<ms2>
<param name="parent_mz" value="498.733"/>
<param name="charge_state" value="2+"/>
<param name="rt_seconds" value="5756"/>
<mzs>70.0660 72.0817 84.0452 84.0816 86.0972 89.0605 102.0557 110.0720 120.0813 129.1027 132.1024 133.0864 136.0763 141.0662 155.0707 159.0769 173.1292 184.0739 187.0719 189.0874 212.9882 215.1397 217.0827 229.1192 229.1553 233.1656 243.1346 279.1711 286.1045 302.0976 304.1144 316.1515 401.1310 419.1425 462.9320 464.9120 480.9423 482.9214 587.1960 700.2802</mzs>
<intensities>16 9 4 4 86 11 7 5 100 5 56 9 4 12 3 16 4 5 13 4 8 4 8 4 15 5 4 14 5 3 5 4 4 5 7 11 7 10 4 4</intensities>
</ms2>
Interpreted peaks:
mz,ion
132.1024,y1
279.1711,y2
187.0719,b2
302.0976,b3
587.1960,b6-H2O
700.2802,b7-H2O
159.0769,a2
189.0874,int TS
217.0827,int DT
229.1192,int DL
286.1045,int DTS-H2O
304.1144,int DTS
316.1515,int SDL
419.1425,int DTSD
84.0452,immonium E-H2O
86.0972,immonium L/I
102.0557,immonium E
120.0813,immonium F
Peptide call: GEDTSDLFL, 95%
Modified residues: none
Calculated mass: 995.4448 Da
Intensity explained: 68%
Bonds covered: 4 of 8
Source protein: Exportin-1 (XPO1, O14980)
Residues: 1027-1035
Observed mass: 995.451 Da

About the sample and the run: Source organism: Homo sapiens. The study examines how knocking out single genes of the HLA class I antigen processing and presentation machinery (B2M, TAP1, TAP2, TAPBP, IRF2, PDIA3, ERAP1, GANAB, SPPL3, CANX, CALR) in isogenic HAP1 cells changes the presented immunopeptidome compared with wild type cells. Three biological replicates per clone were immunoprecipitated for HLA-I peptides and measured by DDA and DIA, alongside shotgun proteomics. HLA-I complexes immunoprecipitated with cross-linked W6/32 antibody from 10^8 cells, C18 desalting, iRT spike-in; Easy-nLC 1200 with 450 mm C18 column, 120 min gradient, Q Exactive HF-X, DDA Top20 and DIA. Sample details: strain: HAP1; material: cultured cells; extract: HLA class I immunopeptides (W6/32 immunoprecipitation). Protease treatment was omitted before the peptides were measured. The fragments were produced by HCD.